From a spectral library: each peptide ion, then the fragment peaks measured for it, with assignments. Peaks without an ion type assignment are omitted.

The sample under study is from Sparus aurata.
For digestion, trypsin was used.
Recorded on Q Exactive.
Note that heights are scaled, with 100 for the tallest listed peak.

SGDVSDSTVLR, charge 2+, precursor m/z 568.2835
86.097 97 L/I immonium
145.060 27 b2
159.112 10 int VS-CO
173.128 9 int TV-CO
175.118 38 y1
187.107 28 int VS
201.122 10 int TV
260.086 100 b3
575.347 25 y5
690.374 23 y6
777.405 82 y7
876.471 14 y8
Probability: 99%

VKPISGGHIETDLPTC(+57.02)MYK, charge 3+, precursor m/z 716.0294
201.122 18 int IS
211.143 18 b2-NH3
228.169 26 b2
229.117 13 int DL
310.174 22 y2
339.139 15 int SGGH
549.274 37 int PISGGH
799.343 69 y6
854.881 36 y15++
911.424 20 y16++
912.425 31 y7
950.946 12 y17-H2O++
959.950 100 y17++
1128.501 23 y9
1216.622 12 b12-H2O
1257.542 34 y10
1370.628 20 y11
Probability: 99%

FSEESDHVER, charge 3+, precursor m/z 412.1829
102.055 7 E immonium
110.071 8 H immonium
120.080 100 F immonium
175.118 9 y1
189.086 14 int SE-CO
207.112 9 a2
217.081 11 int SE
235.107 2 b2
270.646 5 y4++
304.160 7 y2
371.675 5 y6++
403.228 7 y3
427.192 7 y7-H2O++
436.197 6 y7++
491.712 10 y8-H2O++
500.717 3 y8++
535.227 2 y9-H2O++
540.287 10 y4
544.234 9 y9++
655.312 4 y5
742.343 10 y6
853.371 2 y7-H2O
871.386 11 y7
Probability: 99%

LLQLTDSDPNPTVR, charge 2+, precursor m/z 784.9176
175.118 10 y1
199.179 26 a2
214.154 15 int LQ-CO
227.174 20 b2
242.148 18 int LQ
355.232 38 b3
455.258 4 y4-NH3
468.315 3 b4
472.285 13 y4
662.823 10 y12-H2O++
683.379 100 y6
781.379 9 y7-NH3
798.404 7 y7
885.437 19 y8
1000.460 21 y9
1101.510 46 y10
1214.593 23 y11
1325.635 6 y12-NH3
1342.652 5 y12
Probability: 99%